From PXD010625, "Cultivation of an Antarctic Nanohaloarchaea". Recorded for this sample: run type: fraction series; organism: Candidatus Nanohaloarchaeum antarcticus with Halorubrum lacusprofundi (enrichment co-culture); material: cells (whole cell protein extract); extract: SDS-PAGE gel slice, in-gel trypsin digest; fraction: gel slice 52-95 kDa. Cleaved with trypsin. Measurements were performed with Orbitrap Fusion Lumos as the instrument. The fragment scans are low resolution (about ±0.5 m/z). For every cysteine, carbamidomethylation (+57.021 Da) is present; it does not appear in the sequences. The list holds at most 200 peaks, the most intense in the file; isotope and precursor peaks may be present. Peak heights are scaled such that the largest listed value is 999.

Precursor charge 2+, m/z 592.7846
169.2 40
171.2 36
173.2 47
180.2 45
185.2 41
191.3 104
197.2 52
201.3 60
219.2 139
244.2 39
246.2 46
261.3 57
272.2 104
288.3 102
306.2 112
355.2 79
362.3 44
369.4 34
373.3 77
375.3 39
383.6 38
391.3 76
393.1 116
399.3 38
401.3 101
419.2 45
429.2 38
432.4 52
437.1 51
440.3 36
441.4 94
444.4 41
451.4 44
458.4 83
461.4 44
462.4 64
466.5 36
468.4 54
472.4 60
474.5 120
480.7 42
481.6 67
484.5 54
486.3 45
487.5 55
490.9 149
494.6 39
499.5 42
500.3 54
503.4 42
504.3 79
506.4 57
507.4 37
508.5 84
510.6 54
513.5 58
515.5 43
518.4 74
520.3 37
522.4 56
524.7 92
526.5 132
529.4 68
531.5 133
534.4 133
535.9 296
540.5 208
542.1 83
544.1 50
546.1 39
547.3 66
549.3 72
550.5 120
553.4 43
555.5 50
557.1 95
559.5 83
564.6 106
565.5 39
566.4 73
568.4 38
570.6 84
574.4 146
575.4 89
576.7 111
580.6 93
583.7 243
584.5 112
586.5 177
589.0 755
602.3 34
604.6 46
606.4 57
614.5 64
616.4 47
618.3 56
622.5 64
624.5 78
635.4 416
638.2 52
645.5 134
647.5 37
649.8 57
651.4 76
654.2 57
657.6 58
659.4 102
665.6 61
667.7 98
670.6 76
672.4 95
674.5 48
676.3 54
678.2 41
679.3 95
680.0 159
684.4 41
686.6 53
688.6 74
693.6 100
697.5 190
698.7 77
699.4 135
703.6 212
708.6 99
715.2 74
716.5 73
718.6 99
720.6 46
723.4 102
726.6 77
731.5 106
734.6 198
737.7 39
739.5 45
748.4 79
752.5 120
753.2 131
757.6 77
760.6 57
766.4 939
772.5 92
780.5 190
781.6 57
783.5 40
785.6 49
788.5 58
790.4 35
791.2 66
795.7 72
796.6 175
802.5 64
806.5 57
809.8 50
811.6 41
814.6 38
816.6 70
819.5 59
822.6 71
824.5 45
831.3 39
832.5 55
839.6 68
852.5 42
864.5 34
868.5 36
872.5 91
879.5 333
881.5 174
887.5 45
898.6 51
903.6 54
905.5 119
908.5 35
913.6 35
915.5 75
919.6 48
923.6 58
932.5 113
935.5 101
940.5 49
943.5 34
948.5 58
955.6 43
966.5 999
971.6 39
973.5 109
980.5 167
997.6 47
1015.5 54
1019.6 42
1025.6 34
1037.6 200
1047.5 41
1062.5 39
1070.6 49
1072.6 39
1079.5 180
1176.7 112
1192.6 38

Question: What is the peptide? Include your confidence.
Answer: FASIMTTEER (prob. 0.99)

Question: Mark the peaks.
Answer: y_4 (534.4), y_5 (635.4), y_6 (766.4), y_7 (879.5), y_8 (966.5), y_9 (1037.6), b_2 (219.2), b_3 (306.2), b_4 (419.2), b_6 (651.4), b_7 (752.5), b_8 (881.5), y_6-H2O (748.4), y_8-H2O (948.5), y_9-H2O (1019.6), b_3-H2O (288.3), b_4-H2O (401.3), a_2 (191.3), a_4 (391.3)

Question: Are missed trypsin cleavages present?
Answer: Zero missed sites.

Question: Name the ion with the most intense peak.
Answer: The annotation at m/z 966.5 is y_8, which stands for the last 8 residues (SIMTTEER), charge 1+.